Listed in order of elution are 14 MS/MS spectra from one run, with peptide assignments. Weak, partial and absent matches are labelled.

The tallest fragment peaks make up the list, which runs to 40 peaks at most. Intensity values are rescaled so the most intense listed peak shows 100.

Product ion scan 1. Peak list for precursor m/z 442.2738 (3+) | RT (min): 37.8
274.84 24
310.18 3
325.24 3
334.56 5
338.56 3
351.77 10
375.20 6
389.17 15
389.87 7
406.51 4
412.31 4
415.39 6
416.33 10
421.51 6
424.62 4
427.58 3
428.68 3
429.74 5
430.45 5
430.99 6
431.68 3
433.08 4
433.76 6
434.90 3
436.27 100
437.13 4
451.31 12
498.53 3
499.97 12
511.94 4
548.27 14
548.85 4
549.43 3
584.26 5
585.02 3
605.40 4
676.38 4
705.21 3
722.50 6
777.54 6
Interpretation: [TMTpro]-GVSQTPK[TMTpro], likely, 80%; alternatively other, unlikely, 20%
Fragment annotation:
y2++ or b3++	274.84
y4++ or b5++	389.17
precursor-H2O+++	436.27
y1	451.31
b3 or y2	548.27
b4	676.38

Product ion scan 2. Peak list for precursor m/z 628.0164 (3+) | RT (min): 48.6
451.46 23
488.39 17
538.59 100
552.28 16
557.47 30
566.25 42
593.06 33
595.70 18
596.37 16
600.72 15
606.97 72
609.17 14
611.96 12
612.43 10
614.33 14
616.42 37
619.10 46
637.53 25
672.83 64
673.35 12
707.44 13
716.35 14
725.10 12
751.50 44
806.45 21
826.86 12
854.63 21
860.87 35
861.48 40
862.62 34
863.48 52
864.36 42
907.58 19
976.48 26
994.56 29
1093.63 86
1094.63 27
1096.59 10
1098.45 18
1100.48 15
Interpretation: [TMTpro]-EQLMTSHNVSK[TMTpro], confident, 99%
Modified residues: a TMTpro tag on the N-terminus and a TMTpro tag on K11
Elemental formula: C68[13C]14H138N18[15N]4O25S
Calculated mass: 1881.0275 Da
Residues the ladder does not order: Q2-M4
Fragment annotation:
y1	451.46
y6++	488.39
y2 or y7++	538.59
b7-H2O++	557.47
b7++	566.25
y3	637.53
b9++	672.83
b10-H2O++	707.44
y10++	725.10
y4	751.50
b4	806.45
b5	907.58
b6	994.56

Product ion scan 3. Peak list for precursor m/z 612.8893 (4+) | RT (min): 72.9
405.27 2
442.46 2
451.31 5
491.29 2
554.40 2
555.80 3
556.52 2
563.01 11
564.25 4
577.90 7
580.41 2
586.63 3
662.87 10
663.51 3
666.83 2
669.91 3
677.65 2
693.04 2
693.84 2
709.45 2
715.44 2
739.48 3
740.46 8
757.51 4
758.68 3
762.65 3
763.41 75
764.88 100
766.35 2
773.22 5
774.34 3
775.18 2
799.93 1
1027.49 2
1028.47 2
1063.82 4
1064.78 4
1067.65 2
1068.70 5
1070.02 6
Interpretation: [TMTpro]-LK[TMTpro]MEVDQLK[TMTpro]K[TMTpro], probable, 90%
Modified residues: a TMTpro tag on the N-terminus, a TMTpro tag on K2, a TMTpro tag on K9 and a TMTpro tag on K10
Elemental formula: C86[13C]28H198N18[15N]8O28S
Calculated mass: 2447.5292 Da
Residues the ladder does not order: L1-E4, V5-D6, Q7-K9
Fragment annotation:
y1	451.31
b4++	555.80
y4++	563.01
b6++	662.87
y6++	669.91

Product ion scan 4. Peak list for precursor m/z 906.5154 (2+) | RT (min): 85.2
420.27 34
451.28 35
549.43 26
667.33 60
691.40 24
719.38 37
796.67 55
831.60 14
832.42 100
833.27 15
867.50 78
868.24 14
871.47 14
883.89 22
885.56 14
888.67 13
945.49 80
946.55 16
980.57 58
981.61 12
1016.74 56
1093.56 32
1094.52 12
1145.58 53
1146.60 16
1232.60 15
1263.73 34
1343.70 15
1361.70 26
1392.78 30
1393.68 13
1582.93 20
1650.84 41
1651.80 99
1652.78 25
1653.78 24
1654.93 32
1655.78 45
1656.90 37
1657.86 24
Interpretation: [TMTpro]-DEGLLLAESEK[TMTpro], confident, 99%
Modified residues: a TMTpro tag on the N-terminus and a TMTpro tag on K11
Elemental formula: C67[13C]14H136N14[15N]4O27
Calculated mass: 1811.0173 Da
Residues the ladder does not order: G3-L4, A7-E8
Fragment annotation:
b1	420.27
y1	451.28
b2	549.43
y3	667.33
a4	691.40
b4	719.38
b5	832.42
b5 iso1	833.27
y5	867.50
b6	945.49
b6 iso1	946.55
y6	980.57
y6 iso1	981.61
y7	1093.56
y7 iso1	1094.52
b8	1145.58
b8 iso1	1146.60
b9	1232.60
y9	1263.73
b10-H2O	1343.70
b10	1361.70
y10	1392.78
y10 iso1	1393.68

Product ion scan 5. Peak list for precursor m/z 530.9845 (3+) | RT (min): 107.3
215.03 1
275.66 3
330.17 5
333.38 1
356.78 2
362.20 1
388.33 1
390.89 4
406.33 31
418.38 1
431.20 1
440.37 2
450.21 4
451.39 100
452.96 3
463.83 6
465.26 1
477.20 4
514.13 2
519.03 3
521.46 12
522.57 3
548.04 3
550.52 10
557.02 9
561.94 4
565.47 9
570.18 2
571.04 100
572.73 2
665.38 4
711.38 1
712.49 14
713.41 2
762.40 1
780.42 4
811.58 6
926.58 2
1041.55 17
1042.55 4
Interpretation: [TMTpro]-IFFAEEVK[TMTpro], confident, 98%
Modified residues: a TMTpro tag on the N-terminus and a TMTpro tag on K8
Elemental formula: C64[13C]14H121N11[15N]4O19
Calculated mass: 1589.9314 Da
Residues the ladder does not order: A4-E6
Fragment annotation:
y2++	275.66
b1	418.38
y5++	440.37
y1	451.39
y6++	514.13
b6++	521.46
y2	550.52
b7-H2O++	561.94
b2	565.47
b7++	571.04
b3	712.49
b3 iso1	713.41
b6	1041.55
b6 iso1	1042.55

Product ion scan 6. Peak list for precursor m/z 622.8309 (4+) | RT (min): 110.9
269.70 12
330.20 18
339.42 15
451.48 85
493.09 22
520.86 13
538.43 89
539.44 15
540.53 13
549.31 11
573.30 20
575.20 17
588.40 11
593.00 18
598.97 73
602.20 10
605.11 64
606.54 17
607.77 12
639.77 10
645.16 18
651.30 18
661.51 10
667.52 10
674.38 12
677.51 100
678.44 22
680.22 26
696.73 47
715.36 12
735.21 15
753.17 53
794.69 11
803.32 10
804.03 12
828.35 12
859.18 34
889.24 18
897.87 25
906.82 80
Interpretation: [TMTpro]-ITSAPDMEEILTESESK[TMTpro], confident, 99%
Modified residues: a TMTpro tag on the N-terminus and a TMTpro tag on K17
Elemental formula: C94[13C]14H180N20[15N]4O39S
Calculated mass: 2487.2911 Da
Residues the ladder does not order: I1-S3, P5-M7, T12-S14
Fragment annotation:
y1	451.48
y6++	493.09
y2	538.43
y2 iso1	539.44
b3-H2O	588.40
b3	606.54
b9++	639.77
y3	667.52
b4	677.51
b4 iso1	678.44
b10++	696.73
y10++	735.21
b11++	753.17
b12-H2O++	794.69
b13-H2O++	859.18
y13++	906.82

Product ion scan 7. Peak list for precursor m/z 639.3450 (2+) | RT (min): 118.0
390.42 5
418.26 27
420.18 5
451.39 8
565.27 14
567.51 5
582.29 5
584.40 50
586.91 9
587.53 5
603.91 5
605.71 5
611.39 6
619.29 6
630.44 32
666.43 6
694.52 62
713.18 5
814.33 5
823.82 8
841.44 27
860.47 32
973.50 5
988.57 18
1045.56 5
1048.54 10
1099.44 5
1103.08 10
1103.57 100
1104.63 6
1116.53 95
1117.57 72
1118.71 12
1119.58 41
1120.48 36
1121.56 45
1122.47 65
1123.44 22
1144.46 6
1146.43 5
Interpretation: [TMTpro]-LFEFFDR, confident, 99%
Modified residues: a TMTpro tag on the N-terminus
Elemental formula: C56[13C]7H89N11[15N]2O15
Calculated mass: 1276.6777 Da
Residues the ladder does not order: none
Fragment annotation:
a1	390.42
b1	418.26
y3-NH3	420.18
b2	565.27
y4	584.40
precursor-H2O++	630.44
a3	666.43
b3	694.52
y5	713.18
b4	841.44
y6	860.47
b5	988.57
b6	1103.57
b6 iso1	1104.63

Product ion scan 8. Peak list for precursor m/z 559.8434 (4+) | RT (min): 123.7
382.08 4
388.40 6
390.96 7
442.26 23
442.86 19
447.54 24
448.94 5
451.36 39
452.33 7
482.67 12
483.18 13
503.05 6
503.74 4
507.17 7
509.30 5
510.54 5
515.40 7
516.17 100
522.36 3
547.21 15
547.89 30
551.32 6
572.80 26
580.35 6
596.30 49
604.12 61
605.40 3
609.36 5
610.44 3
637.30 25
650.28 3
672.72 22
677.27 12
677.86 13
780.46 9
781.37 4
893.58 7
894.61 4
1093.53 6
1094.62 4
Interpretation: [TMTpro]-VNDFLAEIFK[TMTpro]K[TMTpro], confident, 99%
Modified residues: a TMTpro tag on the N-terminus, a TMTpro tag on K10 and a TMTpro tag on K11
Elemental formula: C87[13C]21H173N17[15N]6O26
Calculated mass: 2235.3449 Da
Residues the ladder does not order: V1-F4
Fragment annotation:
y2++	442.26
b5++	447.54
y1	451.36
y1 iso1	452.33
b6++	483.18
y3++	516.17
b7++	547.21
y4++	572.80
b8++	604.12
a3	605.40
y5++	637.30
y6++	672.72
b9++	677.86
b4	780.46
b4 iso1	781.37
b7	1093.53
b7 iso1	1094.62

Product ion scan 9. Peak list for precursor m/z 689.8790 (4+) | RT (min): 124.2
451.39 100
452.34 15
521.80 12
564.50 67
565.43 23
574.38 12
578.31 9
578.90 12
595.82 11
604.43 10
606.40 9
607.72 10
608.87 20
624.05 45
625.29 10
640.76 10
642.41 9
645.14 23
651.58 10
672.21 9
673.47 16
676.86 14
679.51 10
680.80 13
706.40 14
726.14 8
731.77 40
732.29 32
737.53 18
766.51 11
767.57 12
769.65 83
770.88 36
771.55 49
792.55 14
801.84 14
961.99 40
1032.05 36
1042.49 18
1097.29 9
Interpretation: [TMTpro]-LWYC[Carbamidomethyl]DLQQEPNGITGILK[TMTpro], confident, 99%
Modified residues: a TMTpro tag on the N-terminus, carbamidomethylation on C4 and a TMTpro tag on K18
Elemental formula: C113[13C]14H200N26[15N]4O35S
Calculated mass: 2755.4864 Da
Residues the ladder does not order: L1-W2, C4-D5, P10-I16
Fragment annotation:
y1	451.39
y1 iso1	452.34
y2	564.50
y2 iso1	565.43
b2	604.43
y9++	608.87
y10++	673.47
y11++	737.53
b3	767.57
y12++	801.84
b5	1042.49
b16++	1097.29

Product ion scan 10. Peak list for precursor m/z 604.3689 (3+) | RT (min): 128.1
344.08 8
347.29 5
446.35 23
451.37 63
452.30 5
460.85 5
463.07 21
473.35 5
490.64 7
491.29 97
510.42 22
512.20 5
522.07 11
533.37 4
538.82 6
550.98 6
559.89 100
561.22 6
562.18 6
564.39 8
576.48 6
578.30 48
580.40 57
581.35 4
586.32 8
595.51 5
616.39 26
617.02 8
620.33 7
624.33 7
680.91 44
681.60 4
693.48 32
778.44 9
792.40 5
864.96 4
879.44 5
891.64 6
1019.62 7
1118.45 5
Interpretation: [TMTpro]-WSSLLQVIEK[TMTpro], confident, 99%
Modified residues: a TMTpro tag on the N-terminus and a TMTpro tag on K10
Elemental formula: C72[13C]14H141N15[15N]4O22
Calculated mass: 1810.0850 Da
Residues the ladder does not order: S3-L4
Fragment annotation:
y3++	347.29
b5++	446.35
y1	451.37
y1 iso1	452.30
y5++	460.85
b1	491.29
b6++	510.42
b7-H2O++	550.98
b7++	559.89
b2	578.30
y2	580.40
y2 iso1	581.35
b8++	616.39
b9++	680.91
y3	693.48
b4	778.44
y4	792.40
b5	891.64
b6	1019.62

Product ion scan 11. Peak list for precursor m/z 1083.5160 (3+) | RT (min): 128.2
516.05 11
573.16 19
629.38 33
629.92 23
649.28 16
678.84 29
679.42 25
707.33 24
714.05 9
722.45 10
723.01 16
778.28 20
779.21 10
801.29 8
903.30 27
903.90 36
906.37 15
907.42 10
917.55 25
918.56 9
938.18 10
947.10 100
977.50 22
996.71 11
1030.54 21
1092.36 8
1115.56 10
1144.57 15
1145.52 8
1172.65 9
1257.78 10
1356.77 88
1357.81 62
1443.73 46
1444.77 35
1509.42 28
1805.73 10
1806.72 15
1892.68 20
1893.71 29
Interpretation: [TMTpro]-ASEDPLLNLVSPLDC[Carbamidomethyl]EVDAQEGDNMGR, probable, 90%
Modified residues: a TMTpro tag on the N-terminus and carbamidomethylation on C15
Elemental formula: C128[13C]7H219N35[15N]2O51S2
Calculated mass: 3247.5298 Da
Residues the ladder does not order: A1-D4, P5-L6, P12-V17, G22-M25, G26-R27
Fragment annotation:
b9++	629.38
y6	649.28
b10++	678.84
b4	707.33
b11++	722.45
y7	778.28
y7 iso1	779.21
y16++	903.30
y8	906.37
y8 iso1	907.42
b6	917.55
b6 iso1	918.56
y17++	947.10
y9	977.50
y18++	996.71
b7	1030.54
y10	1092.36
b8	1144.57
b8 iso1	1145.52
b9	1257.78
b10	1356.77
b10 iso1	1357.81
b11 or b24++	1443.73
b25++	1509.42
y16	1805.73
y17	1892.68

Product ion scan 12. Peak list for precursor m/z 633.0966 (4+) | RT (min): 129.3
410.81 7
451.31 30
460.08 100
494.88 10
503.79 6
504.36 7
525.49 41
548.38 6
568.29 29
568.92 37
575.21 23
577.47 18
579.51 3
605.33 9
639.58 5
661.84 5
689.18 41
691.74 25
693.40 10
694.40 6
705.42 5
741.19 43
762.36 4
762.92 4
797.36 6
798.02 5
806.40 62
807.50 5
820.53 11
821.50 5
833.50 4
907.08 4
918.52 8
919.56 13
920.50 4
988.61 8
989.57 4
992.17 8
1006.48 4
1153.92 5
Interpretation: [TMTpro]-TIDWVSFVEVMPQNQK[TMTpro], confident, 99%
Modified residues: a TMTpro tag on the N-terminus and a TMTpro tag on K16
Elemental formula: C103[13C]14H183N23[15N]4O32S
Calculated mass: 2528.3594 Da
Residues the ladder does not order: T1-W4, P12-Q13
Fragment annotation:
y1	451.31
y5++ or b5++	460.08
y6++	525.49
y7++	575.21
b7++	577.47
y2	579.51
y8++	639.58
y9++	689.18
b9++	691.74
y3	693.40
y3 iso1	694.40
b10++	741.19
y10++	762.36
b11++ or y11++	806.40
b4	820.53
y5	918.52
b5	919.56
b5 iso1	920.50
b6-H2O	988.61
b6-H2O iso1	989.57

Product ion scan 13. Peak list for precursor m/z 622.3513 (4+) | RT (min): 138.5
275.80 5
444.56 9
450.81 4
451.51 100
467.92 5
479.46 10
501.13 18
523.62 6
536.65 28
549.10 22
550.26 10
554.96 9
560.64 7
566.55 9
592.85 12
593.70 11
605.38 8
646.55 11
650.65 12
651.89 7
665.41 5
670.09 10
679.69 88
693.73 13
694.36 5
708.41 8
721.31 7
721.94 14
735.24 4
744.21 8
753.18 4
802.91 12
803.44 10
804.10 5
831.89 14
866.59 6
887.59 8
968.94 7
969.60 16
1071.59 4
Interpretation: [TMTpro]-LVLDAALALQEYGC[Carbamidomethyl]DVK[TMTpro], confident, 99%
Modified residues: a TMTpro tag on the N-terminus, carbamidomethylation on C14 and a TMTpro tag on K17
Elemental formula: C99[13C]14H186N22[15N]4O33S
Calculated mass: 2485.3747 Da
Residues the ladder does not order: L1-A6, Q10-E11
Fragment annotation:
y2++	275.80
b6++	444.56
y1	451.51
b7++	501.13
b8++	536.65
b9++	592.85
y3	665.41
y9++	708.41
b11++	721.31
y10++	744.21
b12++	802.91
b13++	831.89
b6	887.59
b15++	968.94
b8	1071.59

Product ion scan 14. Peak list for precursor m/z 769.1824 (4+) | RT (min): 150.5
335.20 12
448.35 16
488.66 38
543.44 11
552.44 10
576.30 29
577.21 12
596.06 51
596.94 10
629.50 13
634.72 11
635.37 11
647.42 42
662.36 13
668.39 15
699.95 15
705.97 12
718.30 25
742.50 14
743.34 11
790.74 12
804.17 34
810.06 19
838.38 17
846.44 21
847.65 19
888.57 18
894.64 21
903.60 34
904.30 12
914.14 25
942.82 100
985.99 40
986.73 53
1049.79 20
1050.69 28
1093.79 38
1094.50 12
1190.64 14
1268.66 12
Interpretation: [TMTpro]-IAASLQSQSPEYLLPVLIQAAQLC[Carbamidomethyl]R, probable, 90%
Modified residues: a TMTpro tag on the N-terminus and carbamidomethylation on C24
Elemental formula: C131[13C]7H230N34[15N]2O40S
Calculated mass: 3072.6966 Da
Residues the ladder does not order: I1-Q6, S7-Q8, P10-Y12, P15-I18, C24-R25
Fragment annotation:
y2	335.20
y3	448.35
b8++	552.44
y4	576.30
y4 iso1	577.21
b9++	596.06
b4-H2O	629.50
b4 or y5	647.42
y6	718.30
b5-H2O	742.50
b12++	790.74
y7	846.44
b6	888.57
b14++	903.60
y16++	942.82
y17++	985.99
y19++	1093.79
b9	1190.64
y11	1268.66

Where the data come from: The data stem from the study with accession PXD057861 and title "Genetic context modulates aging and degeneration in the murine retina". Biological source: Mus musculus. Sample details: material: retina; mixed conditions: nine mouse strains at 4, 12 and 18 months, both sexes, plus pooled carrier channel. Digestion enzyme: trypsin. These are CID spectra acquired on Orbitrap Eclipse. Fragment masses are of low resolution, good to about 0.5 m/z.